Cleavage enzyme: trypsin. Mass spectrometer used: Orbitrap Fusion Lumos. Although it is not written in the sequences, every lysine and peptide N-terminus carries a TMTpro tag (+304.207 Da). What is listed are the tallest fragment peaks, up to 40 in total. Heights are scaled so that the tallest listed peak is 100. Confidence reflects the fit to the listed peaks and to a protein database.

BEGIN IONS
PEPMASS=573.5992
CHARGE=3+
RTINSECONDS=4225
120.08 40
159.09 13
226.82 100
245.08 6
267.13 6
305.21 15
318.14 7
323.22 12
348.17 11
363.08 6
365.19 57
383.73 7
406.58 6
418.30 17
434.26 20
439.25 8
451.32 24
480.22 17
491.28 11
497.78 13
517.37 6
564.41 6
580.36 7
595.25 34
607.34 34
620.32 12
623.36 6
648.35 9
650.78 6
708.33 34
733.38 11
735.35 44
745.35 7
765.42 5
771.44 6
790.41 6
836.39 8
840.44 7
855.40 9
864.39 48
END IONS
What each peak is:
120.08,imm. F
159.09,imm. W
245.08,internal-ED
305.21,whole tag
348.17,y2-NH3
365.19,y2
434.26,b1
480.22,y3
491.28,b2
595.25,y4
620.32,b3
708.33,y5
735.35,b4
836.39,a5
855.40,y6
864.39,b5
Call: EGEDEFLDDW(+3.99)R
Match confidence: 0.90
Elemental formula: C68[13C]7H108N16[15N]2O28; Monoisotopic mass: 1717.7756 Da; Error: +0.1 ppm; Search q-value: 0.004; Residues the ladder does not order: W10-R11